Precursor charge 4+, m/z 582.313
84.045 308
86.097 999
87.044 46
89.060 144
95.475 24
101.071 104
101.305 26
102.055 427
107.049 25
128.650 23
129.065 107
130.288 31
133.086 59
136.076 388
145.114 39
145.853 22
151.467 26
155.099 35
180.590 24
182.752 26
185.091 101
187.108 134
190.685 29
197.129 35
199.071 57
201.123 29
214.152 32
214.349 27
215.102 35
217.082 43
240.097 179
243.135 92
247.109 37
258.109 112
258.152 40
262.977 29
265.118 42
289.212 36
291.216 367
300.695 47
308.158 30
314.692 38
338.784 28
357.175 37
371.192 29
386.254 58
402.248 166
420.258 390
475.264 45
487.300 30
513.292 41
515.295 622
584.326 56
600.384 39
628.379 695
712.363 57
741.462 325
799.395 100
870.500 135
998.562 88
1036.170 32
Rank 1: (itraq4)-IQEIIEQLDVTTSEYEK(itraq4) (confidence 0.99)
PTMs: an iTRAQ 4-plex tag on the N-terminus and an iTRAQ 4-plex tag on K17
Molecular formula: C97[13C]6H168N22[15N]2O36
Calculated mass: 2325.2195 Da
Backbone bonds with an ion: 10 of 16
Precursor neutral mass: 2325.223 Da
Peaks accounted for:
84.045 308 immonium E-H2O
86.097 999 immonium L/I
87.044 46 none
89.060 144 none
95.475 24 none
101.071 104 immonium Q
101.305 26 none
102.055 427 immonium E
107.049 25 none
128.650 23 none
129.065 107 none
130.288 31 none
133.086 59 none
136.076 388 immonium Y
145.114 39 none
145.853 22 none
151.467 26 none
155.099 35 none
180.590 24 none
182.752 26 none
185.091 101 none
187.108 134 int(DV-CO)
190.685 29 none
197.129 35 none
199.071 57 int(SE-H2O)
201.123 29 int(VT)
214.152 32 none
214.349 27 none
215.102 35 int(DV)
217.082 43 int(SE)
240.097 179 int(QE-H2O)
243.135 92 int(EI)
247.109 37 none
258.109 112 int(QE)
258.152 40 none
262.977 29 none
265.118 42 none
289.212 36 none
291.216 367 y1
300.695 47 none
308.158 30 none
314.692 38 none
338.784 28 none
357.175 37 int(QLD)
371.192 29 int(QEI)
386.254 58 b2
402.248 166 y2-H2O
420.258 390 y2
475.264 45 none
487.300 30 a3
513.292 41 none
515.295 622 b3
584.326 56 none
600.384 39 a4
628.379 695 b4
712.363 57 y4
741.462 325 b5
799.395 100 y5
870.500 135 b6
998.562 88 b7
1036.170 32 none

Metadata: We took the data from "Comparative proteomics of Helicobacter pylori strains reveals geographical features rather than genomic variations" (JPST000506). The study profiles the whole proteomes of 7 Helicobacter pylori strains by LC-MS/MS. It searches the data against a non-redundant tryptic peptide database built from 52 sequenced H. pylori genomes, so that strains without a sequenced genome can also be analysed. Strains are clustered by proteome profile and compared with genome-based clustering, and phosphorylation sites are identified. Experimental condition: organism: Helicobacter pylori. The digest was prepared with trypsin.